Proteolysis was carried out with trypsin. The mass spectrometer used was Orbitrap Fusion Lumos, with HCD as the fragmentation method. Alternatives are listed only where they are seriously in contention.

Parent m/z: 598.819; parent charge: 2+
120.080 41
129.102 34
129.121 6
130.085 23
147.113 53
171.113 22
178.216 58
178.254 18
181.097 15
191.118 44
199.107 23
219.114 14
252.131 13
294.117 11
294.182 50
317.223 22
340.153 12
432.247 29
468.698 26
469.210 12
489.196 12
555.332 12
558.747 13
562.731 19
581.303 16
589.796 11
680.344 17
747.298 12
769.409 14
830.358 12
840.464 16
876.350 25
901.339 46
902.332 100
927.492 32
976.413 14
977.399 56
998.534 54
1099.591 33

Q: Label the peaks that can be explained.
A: 129.10 = y1-H2O | 130.09 = y1-NH3 | 147.11 = y1 | 171.11 = a2 | 181.10 = b2-H2O | 199.11 = b2 | 252.13 = b3-H2O | 555.33 = y5 | 769.41 = y7 | 840.46 = y8 | 927.49 = y9 | 998.53 = y10 | 1099.59 = y11

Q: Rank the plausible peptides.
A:
1. PTASAVDHVATK [almost certain, 99%]

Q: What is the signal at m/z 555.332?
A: At m/z 555.332: y5, corresponding to the last 5 residues (HVATK), charge 1+.

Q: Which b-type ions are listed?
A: b2.

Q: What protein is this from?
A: Uncharacterized protein (I4F81_012622, A0ACC3CJL4, Pyropia yezoensis), residues 349 to 360.

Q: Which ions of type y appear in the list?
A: y1, y5, y7, y8, y9, y10 and y11.